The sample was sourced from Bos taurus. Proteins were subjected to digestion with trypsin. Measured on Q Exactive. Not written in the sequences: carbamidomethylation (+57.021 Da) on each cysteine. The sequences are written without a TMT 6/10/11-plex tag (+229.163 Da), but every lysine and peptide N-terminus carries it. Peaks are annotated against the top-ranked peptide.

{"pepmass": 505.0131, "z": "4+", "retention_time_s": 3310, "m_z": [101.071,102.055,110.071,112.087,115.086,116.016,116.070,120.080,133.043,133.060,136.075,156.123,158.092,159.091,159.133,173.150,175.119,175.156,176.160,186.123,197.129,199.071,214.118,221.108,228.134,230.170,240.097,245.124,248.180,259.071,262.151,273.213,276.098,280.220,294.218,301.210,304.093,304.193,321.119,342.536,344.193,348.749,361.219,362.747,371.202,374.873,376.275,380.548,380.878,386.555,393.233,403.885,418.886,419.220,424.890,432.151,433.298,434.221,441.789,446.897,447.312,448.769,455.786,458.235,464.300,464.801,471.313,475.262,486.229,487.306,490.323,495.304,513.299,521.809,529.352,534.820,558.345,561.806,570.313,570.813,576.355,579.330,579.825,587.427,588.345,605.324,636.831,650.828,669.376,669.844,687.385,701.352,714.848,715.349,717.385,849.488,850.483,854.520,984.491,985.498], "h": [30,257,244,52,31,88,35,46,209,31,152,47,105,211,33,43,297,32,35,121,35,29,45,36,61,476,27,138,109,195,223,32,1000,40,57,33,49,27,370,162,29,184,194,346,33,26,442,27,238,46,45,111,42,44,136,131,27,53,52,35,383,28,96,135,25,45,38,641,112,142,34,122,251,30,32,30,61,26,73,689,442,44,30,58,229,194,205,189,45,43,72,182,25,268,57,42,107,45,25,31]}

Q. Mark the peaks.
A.
102.055,Imm-E
110.071,Imm-H
112.087,Imm-R-NH3
133.043,Imm-C(cam)
158.092,y1-NH3
159.091,Imm-W
175.119,y1
230.170,intact tag
245.124,y2-NH3
262.151,y2
294.218,b1(2+)
304.193,b3(3+)
342.536,b4(3+)
344.193,y3-NH3
361.219,y3
362.747,b2(2+)
380.878,b5(3+)
434.221,b6(3+)
455.786,b3(2+)
458.235,y4-NH3
475.262,y4
513.299,b4(2+)
561.806,b5-H2O(2+)
570.813,b5(2+)
587.427,b1
588.345,y5
650.828,b6(2+)
715.349,b7(2+)
717.385,y6

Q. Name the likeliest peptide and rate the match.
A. KHWDDCELNVSR
Match probability: 0.99
Could also be: -

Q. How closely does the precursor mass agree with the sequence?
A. -1.0 ppm, based on a calculated m/z of 505.0136.